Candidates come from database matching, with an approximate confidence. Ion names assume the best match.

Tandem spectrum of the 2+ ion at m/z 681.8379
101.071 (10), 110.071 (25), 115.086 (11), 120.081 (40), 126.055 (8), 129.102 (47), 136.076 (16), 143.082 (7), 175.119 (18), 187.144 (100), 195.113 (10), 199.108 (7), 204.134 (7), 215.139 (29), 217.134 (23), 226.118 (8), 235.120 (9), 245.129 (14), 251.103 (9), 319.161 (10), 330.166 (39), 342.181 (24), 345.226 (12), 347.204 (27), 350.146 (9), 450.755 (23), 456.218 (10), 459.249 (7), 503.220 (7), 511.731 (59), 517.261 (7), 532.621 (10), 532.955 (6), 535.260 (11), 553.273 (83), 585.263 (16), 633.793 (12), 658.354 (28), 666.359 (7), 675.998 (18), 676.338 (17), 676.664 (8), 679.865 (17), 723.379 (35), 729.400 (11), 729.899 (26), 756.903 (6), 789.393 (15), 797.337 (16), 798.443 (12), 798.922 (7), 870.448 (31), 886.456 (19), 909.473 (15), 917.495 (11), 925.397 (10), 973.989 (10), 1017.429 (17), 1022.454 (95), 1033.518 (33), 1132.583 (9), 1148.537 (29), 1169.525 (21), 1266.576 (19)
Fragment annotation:
204.134  y2 +GK
319.161  y3 +D
456.218  y4 +H
553.273  y5 +P
666.359  y6 +L
723.379  y7 +G
870.448  y8 +F
1033.518  y9 +Y
517.261  y9(2+)
1148.537  y10 +D
215.139  b2 +TL
330.166  b3 +D
129.102  y1-H2O
535.260  y5-H2O
187.144  a2
350.146  int PHD
110.071  imm(H)
120.081  imm(F)
136.076  imm(Y)
Suggested sequence: TLDYFGLPHDGK
Posterior probability: 0.99
PTMs: none | Chemical formula: C63H91N15O19 | Monoisotopic mass: 1361.6616 Da | Explained intensity: 43% | Bonds covered: 9 of 11 | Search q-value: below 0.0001 | Source protein: NADH-quinone oxidoreductase subunit H (nuoH, B2ULY6) | Residues: 83-94 | Observed mass: 1361.661 Da

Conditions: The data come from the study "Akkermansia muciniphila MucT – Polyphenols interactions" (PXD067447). Sample: Akkermansia muciniphila ATCC BAA-835. Cell pellets lysed by sonication in Tris buffer, proteins reduced, alkylated and trypsin digested; peptides analysed by nanoLC-MS/MS on an nLC1000 with an Orbitrap Exploris 480. The sample: strain: MucT (ATCC BAA-835); material: cells; medium: basal medium; treatment: vehicle control; time: 12 h. Protease for the digest: trypsin. Acquisition details: instrument Orbitrap Exploris 480, fragmentation HCD.